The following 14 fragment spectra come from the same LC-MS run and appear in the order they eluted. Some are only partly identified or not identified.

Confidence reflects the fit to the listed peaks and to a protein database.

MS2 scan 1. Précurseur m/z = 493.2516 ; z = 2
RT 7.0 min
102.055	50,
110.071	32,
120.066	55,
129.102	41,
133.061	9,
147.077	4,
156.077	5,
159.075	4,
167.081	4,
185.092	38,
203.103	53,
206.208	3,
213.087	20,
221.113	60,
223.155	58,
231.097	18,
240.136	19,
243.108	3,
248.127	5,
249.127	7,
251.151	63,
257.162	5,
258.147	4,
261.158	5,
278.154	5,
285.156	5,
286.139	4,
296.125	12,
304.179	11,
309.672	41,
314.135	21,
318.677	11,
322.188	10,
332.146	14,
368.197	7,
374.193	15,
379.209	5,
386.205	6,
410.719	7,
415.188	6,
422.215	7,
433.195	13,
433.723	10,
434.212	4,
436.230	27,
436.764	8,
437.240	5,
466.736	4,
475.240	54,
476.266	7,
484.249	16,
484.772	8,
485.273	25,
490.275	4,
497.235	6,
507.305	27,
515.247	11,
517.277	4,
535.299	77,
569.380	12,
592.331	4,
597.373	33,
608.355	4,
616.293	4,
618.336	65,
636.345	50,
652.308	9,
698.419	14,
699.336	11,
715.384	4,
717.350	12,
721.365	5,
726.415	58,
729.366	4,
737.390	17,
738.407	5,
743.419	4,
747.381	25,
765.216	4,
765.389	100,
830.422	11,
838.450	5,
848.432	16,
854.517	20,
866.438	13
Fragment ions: y1-H2O = 102.055; H immonium = 110.071; y1 = 120.066; y2-H2O = 203.103; int. TE-H2O = 213.087; y2 = 221.113; a2 = 223.155; int. TE = 231.097; int. GVT-H2O = 240.136; b2 = 251.151; int. GVT = 258.147; int. AGGV = 285.156; b3-H2O = 304.179; b7-H2O 2+ = 309.672; b7 2+ = 318.677; b3 = 322.188; y3-H2O = 332.146; b8-H2O 2+ = 374.193; b4 = 379.209; y4-H2O = 433.195; b9 2+ = 433.723; b5 = 436.230; p-H2O 2+ = 484.249; a6 = 507.305; b6 = 535.299; a7 = 608.355; b7-H2O = 618.336; b7 = 636.345; a8 = 737.390; b8-H2O = 747.381; b8 = 765.389; y9-H2O = 830.422; y9 = 848.432; b9 = 866.438
Assignment: HIAGGVTETT (almost certain)

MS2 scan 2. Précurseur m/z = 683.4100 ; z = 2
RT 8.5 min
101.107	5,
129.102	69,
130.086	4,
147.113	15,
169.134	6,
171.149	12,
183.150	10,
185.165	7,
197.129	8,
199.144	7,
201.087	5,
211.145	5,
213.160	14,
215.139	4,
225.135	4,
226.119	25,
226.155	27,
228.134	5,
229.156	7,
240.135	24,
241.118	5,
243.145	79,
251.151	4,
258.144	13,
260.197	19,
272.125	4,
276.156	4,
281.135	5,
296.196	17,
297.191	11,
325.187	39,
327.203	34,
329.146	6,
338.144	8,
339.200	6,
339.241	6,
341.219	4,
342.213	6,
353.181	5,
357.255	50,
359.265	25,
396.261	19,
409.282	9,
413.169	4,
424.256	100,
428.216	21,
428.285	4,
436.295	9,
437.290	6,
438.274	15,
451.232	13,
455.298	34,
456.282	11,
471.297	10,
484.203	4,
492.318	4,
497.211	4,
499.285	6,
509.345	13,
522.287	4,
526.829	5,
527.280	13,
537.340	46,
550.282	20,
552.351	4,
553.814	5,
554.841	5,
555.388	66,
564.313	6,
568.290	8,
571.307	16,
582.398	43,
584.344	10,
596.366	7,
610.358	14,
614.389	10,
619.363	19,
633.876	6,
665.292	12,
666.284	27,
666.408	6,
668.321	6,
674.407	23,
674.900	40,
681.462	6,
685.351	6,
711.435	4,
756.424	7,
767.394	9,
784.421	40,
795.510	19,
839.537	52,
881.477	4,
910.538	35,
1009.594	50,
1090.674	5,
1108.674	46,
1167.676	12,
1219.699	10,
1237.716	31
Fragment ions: a1 = 101.107; y1-H2O = 129.102; y1-NH3 = 130.086; y1 = 147.113; b2-H2O = 240.135; b2-NH3 = 241.118; b2 = 258.144; y2 = 260.197; int. VDN = 329.146; b3-H2O = 339.200; y3-H2O = 339.241; int. VVDN = 428.216; a4 = 428.285; int. PKPI = 436.295; b4-H2O = 438.274; b4 = 456.282; b10 2+ = 553.814; y10 2+ = 554.841; b5 = 571.307; y5 = 582.398; b11 2+ = 610.358; y11 2+ = 619.363; b6-NH3 = 668.321; p-H2O 2+ = 674.407; p-NH3 2+ = 674.900; y6 = 681.462; b6 = 685.351; a7 = 756.424; b7-NH3 = 767.394; b7 = 784.421; y7 = 795.510; b8 = 881.477; y8 = 910.538; y10 = 1108.674; b11 = 1219.699; y11 = 1237.716
Assignment: KEVVDNVPKPIK (almost certain)

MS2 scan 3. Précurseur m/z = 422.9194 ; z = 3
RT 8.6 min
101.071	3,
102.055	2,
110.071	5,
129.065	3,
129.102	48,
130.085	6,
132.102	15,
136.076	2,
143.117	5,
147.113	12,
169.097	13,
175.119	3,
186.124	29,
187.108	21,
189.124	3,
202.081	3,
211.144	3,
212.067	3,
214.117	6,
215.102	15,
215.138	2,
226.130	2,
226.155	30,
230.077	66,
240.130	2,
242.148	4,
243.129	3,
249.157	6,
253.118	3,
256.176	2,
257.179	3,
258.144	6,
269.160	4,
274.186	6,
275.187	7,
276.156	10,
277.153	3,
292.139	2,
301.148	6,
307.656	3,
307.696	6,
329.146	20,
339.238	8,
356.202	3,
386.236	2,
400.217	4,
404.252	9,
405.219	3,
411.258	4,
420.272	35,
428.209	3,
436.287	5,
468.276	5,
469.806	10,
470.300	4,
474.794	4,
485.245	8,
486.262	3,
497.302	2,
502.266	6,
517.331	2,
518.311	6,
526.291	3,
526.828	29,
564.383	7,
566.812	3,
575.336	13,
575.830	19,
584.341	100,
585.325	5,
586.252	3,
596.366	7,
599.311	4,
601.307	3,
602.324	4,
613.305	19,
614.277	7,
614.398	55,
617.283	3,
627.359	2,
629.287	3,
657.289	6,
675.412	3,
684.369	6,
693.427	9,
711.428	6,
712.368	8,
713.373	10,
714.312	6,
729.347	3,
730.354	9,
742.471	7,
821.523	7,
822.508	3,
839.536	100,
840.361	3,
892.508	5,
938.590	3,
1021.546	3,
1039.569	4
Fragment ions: E immonium = 102.055; y1-H2O = 129.102; y1-NH3 = 130.085; y1 = 147.113; int. NV-CO = 186.124; a2 = 187.108; int. DN-CO = 202.081; int. PI = 211.144; int. NV = 214.117; b2 = 215.102; int. PK = 226.155; int. DN = 230.077; y2-H2O = 258.144; y2 = 276.156; a3 = 301.148; y5 2+ = 307.696; b3 = 329.146; int. KPI = 339.238; y3-H2O = 386.236; a4 = 400.217; y3 = 404.252; y7 2+ = 420.272; b4 = 428.209; y8 2+ = 469.806; y4 = 517.331; y9-NH3 2+ = 518.311; y9 2+ = 526.828; y10-H2O 2+ = 575.336; y10-NH3 2+ = 575.830; y10 2+ = 584.341; int. PKPIKE = 693.427; y7-H2O = 821.523; y7-NH3 = 822.508; y7 = 839.536
Assignment: VDNVPKPIKEK (almost certain)

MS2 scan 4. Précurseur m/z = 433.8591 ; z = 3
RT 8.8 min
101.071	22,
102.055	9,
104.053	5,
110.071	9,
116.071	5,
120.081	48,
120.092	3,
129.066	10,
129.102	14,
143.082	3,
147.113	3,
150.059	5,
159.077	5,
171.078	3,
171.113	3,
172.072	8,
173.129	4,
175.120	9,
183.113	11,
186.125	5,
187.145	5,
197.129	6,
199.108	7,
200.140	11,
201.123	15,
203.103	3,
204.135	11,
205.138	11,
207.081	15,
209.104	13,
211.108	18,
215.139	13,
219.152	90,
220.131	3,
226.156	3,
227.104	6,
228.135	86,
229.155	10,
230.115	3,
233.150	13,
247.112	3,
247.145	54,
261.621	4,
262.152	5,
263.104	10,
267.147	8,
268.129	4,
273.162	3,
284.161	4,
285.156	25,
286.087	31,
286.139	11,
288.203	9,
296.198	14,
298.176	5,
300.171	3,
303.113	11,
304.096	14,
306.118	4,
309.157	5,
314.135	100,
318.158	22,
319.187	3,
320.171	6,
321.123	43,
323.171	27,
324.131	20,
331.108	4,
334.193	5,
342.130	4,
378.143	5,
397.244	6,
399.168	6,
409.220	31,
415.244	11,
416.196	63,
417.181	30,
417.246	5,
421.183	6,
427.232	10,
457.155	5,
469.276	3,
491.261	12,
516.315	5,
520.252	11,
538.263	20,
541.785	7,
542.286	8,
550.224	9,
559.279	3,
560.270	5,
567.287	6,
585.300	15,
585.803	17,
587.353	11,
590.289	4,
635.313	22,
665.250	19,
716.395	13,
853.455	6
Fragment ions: E immonium = 102.055; H immonium = 110.071; F immonium = 120.081; y1 = 175.120; b2 = 209.104; y2 = 262.152; b3-H2O = 306.118; y5-H2O 2+ = 309.157; y5 2+ = 318.158; b3 = 324.131; y3 = 409.220; b4 = 421.183; y4-H2O = 520.252; y4 = 538.263; b5 = 550.224; y5 = 635.313; b6 = 665.250
Assignment: AHDPEDPEFSR (almost certain)

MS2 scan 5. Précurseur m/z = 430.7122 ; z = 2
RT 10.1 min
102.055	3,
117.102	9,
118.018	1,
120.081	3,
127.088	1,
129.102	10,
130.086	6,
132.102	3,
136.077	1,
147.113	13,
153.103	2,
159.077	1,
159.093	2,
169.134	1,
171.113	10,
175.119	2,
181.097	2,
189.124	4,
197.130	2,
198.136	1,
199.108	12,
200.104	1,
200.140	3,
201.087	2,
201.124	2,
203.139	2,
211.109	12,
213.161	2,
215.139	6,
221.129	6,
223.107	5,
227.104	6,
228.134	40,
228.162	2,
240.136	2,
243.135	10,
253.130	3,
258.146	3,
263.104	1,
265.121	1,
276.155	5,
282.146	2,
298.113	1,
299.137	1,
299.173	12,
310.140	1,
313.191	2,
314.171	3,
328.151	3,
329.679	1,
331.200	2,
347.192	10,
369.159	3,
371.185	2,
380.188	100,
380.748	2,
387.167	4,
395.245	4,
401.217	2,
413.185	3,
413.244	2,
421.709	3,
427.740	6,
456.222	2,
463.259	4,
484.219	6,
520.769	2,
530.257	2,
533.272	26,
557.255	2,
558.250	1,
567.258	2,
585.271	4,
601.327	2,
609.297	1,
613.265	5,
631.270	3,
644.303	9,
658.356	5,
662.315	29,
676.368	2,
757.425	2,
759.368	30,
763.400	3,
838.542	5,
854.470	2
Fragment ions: E immonium = 102.055; y1-H2O = 129.102; y1-NH3 = 130.086; y1 = 147.113; W immonium = 159.093; a2 = 171.113; b2-H2O = 181.097; b2 = 199.108; int. AE = 201.087; int. PE = 227.104; y2-H2O = 258.146; y2 = 276.155; b3-H2O = 310.140; b3 = 328.151; y3 = 347.192; int. EWA-H2O = 369.159; y6-H2O 2+ = 371.185; y6 2+ = 380.188; int. EWA = 387.167; int. PEW = 413.185; p-H2O 2+ = 421.709; int. PEWA = 484.219; y4 = 533.272; b5-H2O = 567.258; b5 = 585.271; int. PEWAE = 613.265; y5-H2O = 644.303; y5 = 662.315; y6 = 759.368
Assignment: TPEWAEK (almost certain)

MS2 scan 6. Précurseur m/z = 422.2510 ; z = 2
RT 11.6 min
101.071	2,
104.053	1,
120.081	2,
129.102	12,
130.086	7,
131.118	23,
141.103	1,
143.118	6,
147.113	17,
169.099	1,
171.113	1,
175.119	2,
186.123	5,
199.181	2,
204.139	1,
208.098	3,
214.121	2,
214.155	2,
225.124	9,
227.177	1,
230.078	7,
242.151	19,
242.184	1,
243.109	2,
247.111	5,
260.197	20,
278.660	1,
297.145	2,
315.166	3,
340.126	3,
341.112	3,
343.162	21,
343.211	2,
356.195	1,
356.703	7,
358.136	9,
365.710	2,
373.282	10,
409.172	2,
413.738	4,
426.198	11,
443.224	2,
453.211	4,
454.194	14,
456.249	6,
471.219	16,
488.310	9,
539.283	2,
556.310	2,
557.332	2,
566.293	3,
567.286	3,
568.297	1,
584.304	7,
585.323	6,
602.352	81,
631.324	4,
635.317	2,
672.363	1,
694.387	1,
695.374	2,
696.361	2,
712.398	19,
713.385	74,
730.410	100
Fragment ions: Q immonium = 101.071; y1-H2O = 129.102; y1-NH3 = 130.086; y1 = 147.113; int. IL-CO = 199.181; a2 = 214.155; b2-NH3 = 225.124; int. IL = 227.177; int. ND = 230.078; b2 = 242.151; int. QN = 243.109; y2 = 260.197; int. NDI = 343.162; b3 = 356.195; y6-H2O 2+ = 356.703; int. QND = 358.136; y6 2+ = 365.710; y3 = 373.282; p-NH3 2+ = 413.738; a4 = 443.224; b4-H2O = 453.211; b4-NH3 = 454.194; int. NDIL = 456.249; b4 = 471.219; y4 = 488.310; a5 = 556.310; b5-H2O = 566.293; b5 = 584.304; y5-NH3 = 585.323; y5 = 602.352; y6-H2O = 712.398; y6-NH3 = 713.385; y6 = 730.410
Assignment: IQNDILK (almost certain)

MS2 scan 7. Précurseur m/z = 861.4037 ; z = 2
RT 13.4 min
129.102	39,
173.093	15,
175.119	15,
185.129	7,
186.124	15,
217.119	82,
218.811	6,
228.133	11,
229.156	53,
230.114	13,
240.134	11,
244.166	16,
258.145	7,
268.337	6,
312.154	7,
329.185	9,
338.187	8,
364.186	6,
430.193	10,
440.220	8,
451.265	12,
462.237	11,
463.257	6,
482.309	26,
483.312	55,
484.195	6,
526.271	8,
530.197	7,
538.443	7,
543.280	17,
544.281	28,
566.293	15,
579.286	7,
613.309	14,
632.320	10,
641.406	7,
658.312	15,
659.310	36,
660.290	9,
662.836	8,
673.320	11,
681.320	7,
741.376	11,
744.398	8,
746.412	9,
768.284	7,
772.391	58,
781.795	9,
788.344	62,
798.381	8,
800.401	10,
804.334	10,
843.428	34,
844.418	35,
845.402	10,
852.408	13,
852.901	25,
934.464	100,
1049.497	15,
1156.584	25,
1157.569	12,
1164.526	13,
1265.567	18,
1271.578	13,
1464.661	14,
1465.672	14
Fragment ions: y1 = 175.119; b2-H2O = 240.134; b2 = 258.145; b3-NH3 = 312.154; b3 = 329.185; y2 = 338.187; int. EAQT = 430.193; b4-NH3 = 440.220; y3 = 451.265; y4 = 566.293; b6 = 673.320; y5 = 681.320; b7 = 788.344; p-H2O 2+ = 852.408; p-NH3 2+ = 852.901; y8 = 934.464; y9 = 1049.497; y10 = 1164.526; y11 = 1265.567; y13 = 1464.661; y13 iso1 = 1465.672
Assignment: KEAQTDDPGVDDIYR (almost certain)

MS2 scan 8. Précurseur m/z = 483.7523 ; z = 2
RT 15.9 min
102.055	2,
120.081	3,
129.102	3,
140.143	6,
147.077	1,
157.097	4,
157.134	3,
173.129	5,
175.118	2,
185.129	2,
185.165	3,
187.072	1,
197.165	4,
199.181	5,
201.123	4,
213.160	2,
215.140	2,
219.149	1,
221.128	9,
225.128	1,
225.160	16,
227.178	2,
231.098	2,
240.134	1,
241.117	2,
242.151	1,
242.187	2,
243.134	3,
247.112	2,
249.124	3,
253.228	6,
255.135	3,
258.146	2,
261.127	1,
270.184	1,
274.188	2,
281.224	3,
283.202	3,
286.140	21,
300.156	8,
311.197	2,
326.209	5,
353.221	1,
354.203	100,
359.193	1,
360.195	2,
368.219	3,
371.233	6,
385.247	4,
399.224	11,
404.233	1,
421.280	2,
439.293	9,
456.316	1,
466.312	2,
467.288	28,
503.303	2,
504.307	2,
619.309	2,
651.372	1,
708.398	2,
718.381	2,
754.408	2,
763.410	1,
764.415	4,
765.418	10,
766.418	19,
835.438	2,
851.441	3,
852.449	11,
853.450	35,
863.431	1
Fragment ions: F immonium = 120.081; a2 = 221.128; y2 = 231.098; b2 = 249.124; y3 = 359.193; b6-NH3 2+ = 360.195; y5 = 619.309; y6 = 718.381
Assignment: TFVM[Oxidation]IKPD (less likely)

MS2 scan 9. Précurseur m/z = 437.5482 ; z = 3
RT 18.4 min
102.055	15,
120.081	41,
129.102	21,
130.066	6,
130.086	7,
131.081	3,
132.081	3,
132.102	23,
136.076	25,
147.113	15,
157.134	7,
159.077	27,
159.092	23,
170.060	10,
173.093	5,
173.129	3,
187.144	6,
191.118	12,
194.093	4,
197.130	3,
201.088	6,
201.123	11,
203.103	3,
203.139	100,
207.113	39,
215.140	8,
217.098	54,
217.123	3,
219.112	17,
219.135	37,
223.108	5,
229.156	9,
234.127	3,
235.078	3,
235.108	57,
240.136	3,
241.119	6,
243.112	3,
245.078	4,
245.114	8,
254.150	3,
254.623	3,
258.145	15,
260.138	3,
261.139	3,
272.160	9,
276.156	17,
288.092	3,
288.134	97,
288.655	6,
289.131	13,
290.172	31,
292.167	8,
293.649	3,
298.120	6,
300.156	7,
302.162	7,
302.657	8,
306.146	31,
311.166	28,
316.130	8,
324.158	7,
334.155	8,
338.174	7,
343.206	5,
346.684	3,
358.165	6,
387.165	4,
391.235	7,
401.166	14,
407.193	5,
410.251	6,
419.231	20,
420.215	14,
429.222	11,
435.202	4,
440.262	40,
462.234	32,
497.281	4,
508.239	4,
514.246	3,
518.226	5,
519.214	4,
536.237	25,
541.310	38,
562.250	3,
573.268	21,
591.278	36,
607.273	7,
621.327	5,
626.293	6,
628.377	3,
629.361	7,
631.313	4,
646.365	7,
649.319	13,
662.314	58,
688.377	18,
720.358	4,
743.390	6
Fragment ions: E immonium = 102.055; y1-H2O = 129.102; y2-NH3 2+ = 130.066; y1-NH3 = 130.086; Y immonium = 136.076; y1 = 147.113; W immonium = 159.092; y3-NH3 2+ = 223.108; y2-H2O = 258.145; y2 = 276.156; b2 = 292.167; int. AEW = 387.165; b3 = 407.193; y3 = 462.234; a4 = 508.239; b4-H2O = 518.226; b4-NH3 = 519.214; b4 = 536.237; y4-H2O = 573.268; y4 = 591.278; a5 = 621.327; b5-H2O = 631.313; b5 = 649.319; y5 = 662.314; b6 = 720.358
Assignment: YKDELAEWEK (almost certain)

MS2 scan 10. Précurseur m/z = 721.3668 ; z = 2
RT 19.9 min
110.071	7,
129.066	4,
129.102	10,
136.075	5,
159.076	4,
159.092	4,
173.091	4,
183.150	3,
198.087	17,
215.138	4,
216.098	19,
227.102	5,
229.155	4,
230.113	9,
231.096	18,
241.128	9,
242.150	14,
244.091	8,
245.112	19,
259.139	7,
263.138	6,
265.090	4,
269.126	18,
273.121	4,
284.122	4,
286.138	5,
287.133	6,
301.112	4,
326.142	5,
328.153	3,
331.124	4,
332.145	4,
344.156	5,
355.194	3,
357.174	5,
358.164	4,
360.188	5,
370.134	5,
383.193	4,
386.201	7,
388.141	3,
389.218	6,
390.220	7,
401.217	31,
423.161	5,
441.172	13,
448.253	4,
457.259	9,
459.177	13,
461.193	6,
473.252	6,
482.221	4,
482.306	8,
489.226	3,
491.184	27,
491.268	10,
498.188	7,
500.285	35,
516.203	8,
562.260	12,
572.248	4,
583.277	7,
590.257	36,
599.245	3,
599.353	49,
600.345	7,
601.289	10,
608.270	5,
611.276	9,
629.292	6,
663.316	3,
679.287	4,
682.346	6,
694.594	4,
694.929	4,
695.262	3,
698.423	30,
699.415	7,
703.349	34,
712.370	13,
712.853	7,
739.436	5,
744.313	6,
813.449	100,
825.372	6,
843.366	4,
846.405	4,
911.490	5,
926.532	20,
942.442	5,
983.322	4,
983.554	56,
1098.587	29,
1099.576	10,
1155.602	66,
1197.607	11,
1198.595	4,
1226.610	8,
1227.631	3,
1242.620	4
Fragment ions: b2 = 129.066; int. SA = 159.076; b3-H2O = 198.087; b3 = 216.098; y2-H2O = 227.102; int. AGD = 244.091; y2 = 245.112; a4 = 259.139; b4-H2O = 269.126; int. GSAG = 273.121; int. DGL = 286.138; b4 = 287.133; b5-H2O = 326.142; int. SAGD = 331.124; b5 = 344.156; y3 = 401.217; b6-H2O = 441.172; b6 = 459.177; b7-H2O = 498.188; y4 = 500.285; b7 = 516.203; y5 = 599.353; b8-H2O = 611.276; b8 = 629.292; y6 = 698.423; p-H2O 2+ = 712.370; p-NH3 2+ = 712.853; b9 = 744.313; y7 = 813.449; b10-H2O = 825.372; y8 = 926.532; b11 = 942.442; y9 = 983.554; y10 = 1098.587; y11 = 1155.602; b13 = 1197.607
Assignment: AGSAGDGLDVVVRPE (highly likely)

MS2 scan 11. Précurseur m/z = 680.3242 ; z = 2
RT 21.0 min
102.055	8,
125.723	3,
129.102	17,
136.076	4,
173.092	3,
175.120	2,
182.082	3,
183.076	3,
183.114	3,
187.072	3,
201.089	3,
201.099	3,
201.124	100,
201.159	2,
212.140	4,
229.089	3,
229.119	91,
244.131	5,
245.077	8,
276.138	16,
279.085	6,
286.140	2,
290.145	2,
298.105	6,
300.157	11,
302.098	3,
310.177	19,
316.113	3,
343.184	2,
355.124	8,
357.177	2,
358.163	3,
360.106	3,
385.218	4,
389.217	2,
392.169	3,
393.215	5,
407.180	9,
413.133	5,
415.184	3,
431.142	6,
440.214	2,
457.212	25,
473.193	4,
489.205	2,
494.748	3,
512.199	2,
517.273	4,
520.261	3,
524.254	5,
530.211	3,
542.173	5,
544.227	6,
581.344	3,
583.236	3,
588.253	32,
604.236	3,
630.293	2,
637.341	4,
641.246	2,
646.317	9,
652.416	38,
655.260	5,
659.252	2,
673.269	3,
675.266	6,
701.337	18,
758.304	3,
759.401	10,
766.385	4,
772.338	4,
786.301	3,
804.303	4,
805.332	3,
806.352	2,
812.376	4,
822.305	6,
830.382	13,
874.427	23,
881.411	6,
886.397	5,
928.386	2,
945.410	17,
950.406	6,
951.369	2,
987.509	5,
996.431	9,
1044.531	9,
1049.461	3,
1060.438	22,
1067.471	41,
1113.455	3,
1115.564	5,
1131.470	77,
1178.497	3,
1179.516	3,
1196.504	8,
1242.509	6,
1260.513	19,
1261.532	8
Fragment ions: a1 = 102.055; y1 = 175.120; b2 = 245.077; y2 = 290.145; b3-H2O = 298.105; b3 = 316.113; b4-H2O = 355.124; y3 = 389.217; y4 = 517.273; b6-H2O = 583.236; y5 = 646.317; y6 = 759.401; y7 = 874.427; y8 = 987.509; y9 = 1044.531; y10 = 1115.564
Assignment: EDAGLDLEQVDR (highly likely)

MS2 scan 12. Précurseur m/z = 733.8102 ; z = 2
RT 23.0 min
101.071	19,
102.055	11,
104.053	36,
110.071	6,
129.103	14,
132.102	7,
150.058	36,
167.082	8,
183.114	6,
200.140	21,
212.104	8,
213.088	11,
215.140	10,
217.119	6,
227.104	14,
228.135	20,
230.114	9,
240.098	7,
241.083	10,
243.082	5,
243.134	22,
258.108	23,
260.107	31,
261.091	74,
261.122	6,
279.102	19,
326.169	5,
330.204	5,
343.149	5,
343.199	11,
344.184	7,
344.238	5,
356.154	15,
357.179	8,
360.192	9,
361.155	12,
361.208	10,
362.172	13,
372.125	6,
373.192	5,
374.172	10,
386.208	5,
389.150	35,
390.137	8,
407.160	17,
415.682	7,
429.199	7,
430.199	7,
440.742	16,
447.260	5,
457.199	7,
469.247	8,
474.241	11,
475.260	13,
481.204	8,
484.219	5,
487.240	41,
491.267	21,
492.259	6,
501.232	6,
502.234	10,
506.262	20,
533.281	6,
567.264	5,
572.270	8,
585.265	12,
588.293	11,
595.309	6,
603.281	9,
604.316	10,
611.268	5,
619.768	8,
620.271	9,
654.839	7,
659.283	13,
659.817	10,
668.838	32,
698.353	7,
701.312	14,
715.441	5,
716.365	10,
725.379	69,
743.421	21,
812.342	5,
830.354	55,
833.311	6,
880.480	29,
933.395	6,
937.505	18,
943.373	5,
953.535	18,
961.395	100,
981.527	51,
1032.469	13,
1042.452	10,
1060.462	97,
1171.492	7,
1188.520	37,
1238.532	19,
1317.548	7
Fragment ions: Q immonium = 101.071; E immonium = 102.055; M immonium = 104.053; y1 = 150.058; b2-NH3 = 183.114; b2 = 200.140; int. VQ = 228.135; int. QE-CO = 230.114; int. QE-H2O = 240.098; int. QE = 258.108; y2-H2O = 261.091; y2 = 279.102; int. VQE = 357.179; b4 = 386.208; y3-H2O = 389.150; y3-NH3 = 390.137; y3 = 407.160; b8 2+ = 415.682; b9 2+ = 481.204; b5 = 501.232; b6 = 572.270; b12 2+ = 659.283; b7 = 701.312; b8-H2O = 812.342; b8 = 830.354; a9 = 933.395; b9-H2O = 943.373; b9 = 961.395; a10 = 1032.469; b10-H2O = 1042.452; b10 = 1060.462; b11-NH3 = 1171.492; b11 = 1188.520; b12 = 1317.548
Assignment: KAGEDAEEMVQEM (almost certain)

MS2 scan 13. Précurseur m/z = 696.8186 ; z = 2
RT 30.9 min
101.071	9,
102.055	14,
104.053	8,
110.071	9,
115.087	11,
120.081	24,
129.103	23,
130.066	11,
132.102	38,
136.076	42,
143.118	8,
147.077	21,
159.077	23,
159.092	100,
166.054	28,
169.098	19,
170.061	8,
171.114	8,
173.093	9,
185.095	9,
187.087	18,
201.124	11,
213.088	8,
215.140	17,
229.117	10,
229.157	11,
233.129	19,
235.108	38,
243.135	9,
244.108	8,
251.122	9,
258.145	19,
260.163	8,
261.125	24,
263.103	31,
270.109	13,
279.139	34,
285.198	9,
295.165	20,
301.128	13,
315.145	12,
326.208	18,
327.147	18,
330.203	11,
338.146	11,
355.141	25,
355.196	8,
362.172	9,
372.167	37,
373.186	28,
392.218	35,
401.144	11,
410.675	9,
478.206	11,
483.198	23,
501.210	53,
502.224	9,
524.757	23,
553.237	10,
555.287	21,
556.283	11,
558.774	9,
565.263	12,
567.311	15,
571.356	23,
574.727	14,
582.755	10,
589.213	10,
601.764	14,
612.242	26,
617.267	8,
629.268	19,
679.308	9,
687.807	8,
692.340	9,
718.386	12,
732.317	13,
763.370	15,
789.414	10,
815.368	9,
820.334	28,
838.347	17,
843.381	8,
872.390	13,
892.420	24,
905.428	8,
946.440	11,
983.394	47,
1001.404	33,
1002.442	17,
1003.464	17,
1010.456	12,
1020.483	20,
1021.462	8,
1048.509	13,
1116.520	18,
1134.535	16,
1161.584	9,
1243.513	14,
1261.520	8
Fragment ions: Q immonium = 101.071; a1 = 102.055; H immonium = 110.071; y1 = 132.102; Y immonium = 136.076; a2 = 159.077; W immonium = 159.092; y2 = 295.165; int. EAH = 338.146; b3-H2O = 355.141; int. GWQ = 372.167; y3 = 392.218; b7-H2O 2+ = 410.675; b4-H2O = 483.198; b4 = 501.210; y8-NH3 2+ = 502.224; y4 = 555.287; b5-H2O = 612.242; p-H2O 2+ = 687.807; y5 = 692.340; y6 = 763.370; b7-H2O = 820.334; b7 = 838.347; y7 = 892.420; b8-H2O = 983.394; b8 = 1001.404; y8 = 1020.483; b10-H2O = 1243.513; b10 = 1261.520
Assignment: EGWQEAHYPYL (almost certain)

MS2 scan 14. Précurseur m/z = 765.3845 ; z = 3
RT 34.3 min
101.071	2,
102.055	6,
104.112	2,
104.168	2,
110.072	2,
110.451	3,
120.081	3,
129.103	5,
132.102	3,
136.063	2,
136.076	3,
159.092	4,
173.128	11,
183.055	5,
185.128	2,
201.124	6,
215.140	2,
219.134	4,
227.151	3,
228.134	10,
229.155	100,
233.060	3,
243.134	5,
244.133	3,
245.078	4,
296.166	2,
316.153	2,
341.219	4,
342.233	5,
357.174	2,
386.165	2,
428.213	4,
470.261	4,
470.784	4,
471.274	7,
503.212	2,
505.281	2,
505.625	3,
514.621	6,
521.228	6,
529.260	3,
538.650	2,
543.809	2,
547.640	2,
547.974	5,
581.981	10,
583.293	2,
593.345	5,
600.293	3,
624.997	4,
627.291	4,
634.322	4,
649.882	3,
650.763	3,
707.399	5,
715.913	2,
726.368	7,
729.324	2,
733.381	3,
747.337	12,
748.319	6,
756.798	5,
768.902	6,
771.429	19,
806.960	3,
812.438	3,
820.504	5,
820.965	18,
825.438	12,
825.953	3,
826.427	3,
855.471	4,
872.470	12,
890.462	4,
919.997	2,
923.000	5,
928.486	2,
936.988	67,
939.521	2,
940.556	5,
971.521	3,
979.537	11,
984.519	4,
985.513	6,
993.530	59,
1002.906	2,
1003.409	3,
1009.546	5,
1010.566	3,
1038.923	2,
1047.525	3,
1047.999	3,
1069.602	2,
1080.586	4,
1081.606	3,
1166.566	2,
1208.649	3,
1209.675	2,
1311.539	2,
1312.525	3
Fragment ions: E immonium = 102.055; H immonium = 110.072; a2 = 173.128; b2 = 201.124; b3 = 316.153; y10 2+ = 505.281; y6 = 627.291; y7 = 726.368; y16 2+ = 733.381; y17 2+ = 768.902; y8 = 825.438; y10 = 1009.546; y22 2+ = 1047.525; y11 = 1080.586; y13 = 1208.649
Assignment: TVDEAELAADAGAAAIVVSNHGGR (highly likely)

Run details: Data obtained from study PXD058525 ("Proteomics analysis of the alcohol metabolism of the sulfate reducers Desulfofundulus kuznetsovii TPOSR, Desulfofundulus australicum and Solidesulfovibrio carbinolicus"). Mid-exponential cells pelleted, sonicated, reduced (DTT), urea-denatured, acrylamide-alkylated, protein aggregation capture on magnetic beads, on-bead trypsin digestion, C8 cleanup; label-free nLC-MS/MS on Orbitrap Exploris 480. The sample: organism: Desulfofundulus kuznetsovii; strain: TPOSR; material: cells; genotype: wild type; treatment: electron donor: lactate (control); dose: 20 mM; time: mid-exponential phase; setting: 55 °C. Proteins were digested with trypsin. Spectra were recorded on Orbitrap Exploris 480 using HCD fragmentation.